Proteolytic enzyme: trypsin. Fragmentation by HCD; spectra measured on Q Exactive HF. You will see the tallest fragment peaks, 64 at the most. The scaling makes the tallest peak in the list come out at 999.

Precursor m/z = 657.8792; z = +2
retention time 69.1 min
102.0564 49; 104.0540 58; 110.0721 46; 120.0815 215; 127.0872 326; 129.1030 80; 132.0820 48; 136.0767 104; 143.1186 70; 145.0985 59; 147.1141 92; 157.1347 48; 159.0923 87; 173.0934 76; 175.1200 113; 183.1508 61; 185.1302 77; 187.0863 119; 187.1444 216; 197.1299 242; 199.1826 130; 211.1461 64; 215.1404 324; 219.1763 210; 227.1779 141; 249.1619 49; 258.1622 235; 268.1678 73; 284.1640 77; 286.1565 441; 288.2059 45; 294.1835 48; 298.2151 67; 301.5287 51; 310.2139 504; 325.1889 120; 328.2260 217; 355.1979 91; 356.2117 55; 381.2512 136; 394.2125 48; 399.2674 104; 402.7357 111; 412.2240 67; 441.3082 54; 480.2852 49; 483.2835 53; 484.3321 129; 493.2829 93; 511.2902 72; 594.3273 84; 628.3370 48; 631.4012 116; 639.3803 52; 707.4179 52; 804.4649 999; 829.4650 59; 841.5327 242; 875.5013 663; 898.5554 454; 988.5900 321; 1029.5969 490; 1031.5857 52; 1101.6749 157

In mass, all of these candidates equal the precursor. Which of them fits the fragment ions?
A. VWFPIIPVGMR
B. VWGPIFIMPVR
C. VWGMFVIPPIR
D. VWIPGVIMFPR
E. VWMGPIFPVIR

E - VWMGPIFPVIR. Number of matched b and y ions: 3 for A, 4 for B, 5 for C, 3 for D and 8 for E.

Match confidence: 0.99
Fragment annotation:
y1	175.1200
y2	288.2059
y4	484.3321
y5	631.4012
y7	841.5327
y8	898.5554
y9	1029.5969
b2	286.1565
a2	258.1622
int GPI	268.1678
int PVI	310.2139
M immonium	104.0540
F immonium	120.0815
W immonium	159.0923
Further peaks fit a co-eluting peptide: LTLLAPLNSVFK/2 at m/z 658.41, with y1 147.1141, b2 215.1404, y2 294.1835, b3 328.2260, b4 441.3082, y4 480.2852, y5 594.3273, y6 707.4179, y7 804.4649, y8 875.5013, y9 988.5900, y10 1101.6749